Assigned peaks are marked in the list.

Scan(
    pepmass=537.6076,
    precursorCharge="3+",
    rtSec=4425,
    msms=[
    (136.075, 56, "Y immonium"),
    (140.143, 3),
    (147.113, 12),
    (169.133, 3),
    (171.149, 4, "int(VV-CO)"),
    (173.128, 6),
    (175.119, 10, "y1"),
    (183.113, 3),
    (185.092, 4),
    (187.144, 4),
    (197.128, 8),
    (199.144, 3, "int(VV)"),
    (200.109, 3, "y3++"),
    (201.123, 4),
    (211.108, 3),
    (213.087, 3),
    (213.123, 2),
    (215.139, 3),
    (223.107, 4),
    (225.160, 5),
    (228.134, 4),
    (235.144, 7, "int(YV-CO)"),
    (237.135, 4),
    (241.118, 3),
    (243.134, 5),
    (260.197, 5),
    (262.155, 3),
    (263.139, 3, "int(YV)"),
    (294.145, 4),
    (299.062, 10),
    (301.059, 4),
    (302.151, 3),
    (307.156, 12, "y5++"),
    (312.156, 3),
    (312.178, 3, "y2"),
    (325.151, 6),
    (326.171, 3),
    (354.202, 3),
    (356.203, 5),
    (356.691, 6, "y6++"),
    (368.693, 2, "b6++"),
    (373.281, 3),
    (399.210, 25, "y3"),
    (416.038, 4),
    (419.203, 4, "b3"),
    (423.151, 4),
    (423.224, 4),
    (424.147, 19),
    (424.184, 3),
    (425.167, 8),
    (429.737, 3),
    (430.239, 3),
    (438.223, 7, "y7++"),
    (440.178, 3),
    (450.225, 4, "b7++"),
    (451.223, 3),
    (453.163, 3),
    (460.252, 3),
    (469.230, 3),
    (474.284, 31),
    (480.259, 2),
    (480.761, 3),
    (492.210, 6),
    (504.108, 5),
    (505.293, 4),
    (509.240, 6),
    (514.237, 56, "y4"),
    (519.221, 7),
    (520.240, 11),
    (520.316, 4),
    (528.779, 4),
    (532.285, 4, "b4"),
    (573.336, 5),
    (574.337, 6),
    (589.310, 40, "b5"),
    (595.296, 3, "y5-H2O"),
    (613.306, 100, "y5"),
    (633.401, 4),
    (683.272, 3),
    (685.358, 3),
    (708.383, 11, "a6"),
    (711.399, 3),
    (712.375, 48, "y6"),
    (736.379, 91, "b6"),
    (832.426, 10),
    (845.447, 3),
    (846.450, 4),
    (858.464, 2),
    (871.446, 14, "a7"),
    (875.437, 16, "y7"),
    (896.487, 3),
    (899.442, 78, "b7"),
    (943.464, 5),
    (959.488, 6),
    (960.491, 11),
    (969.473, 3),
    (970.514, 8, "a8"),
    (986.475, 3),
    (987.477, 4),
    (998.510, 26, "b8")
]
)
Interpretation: RDFLGFYVVDSHR
Chance of being right: 0.99
Modified residues: none
Share of listed intensity explained: 64%
Bonds covered: 10 of 12
Taxon: Homo sapiens
Precursor neutral mass: 1609.801 Da
Termini: one end was not made by the enzyme

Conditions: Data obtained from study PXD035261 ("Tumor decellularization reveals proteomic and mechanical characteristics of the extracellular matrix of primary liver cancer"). Sample organism: Homo sapiens. enzyme=trypsin. The instrument in this experiment was Orbitrap Fusion Lumos; ions were fragmented by HCD.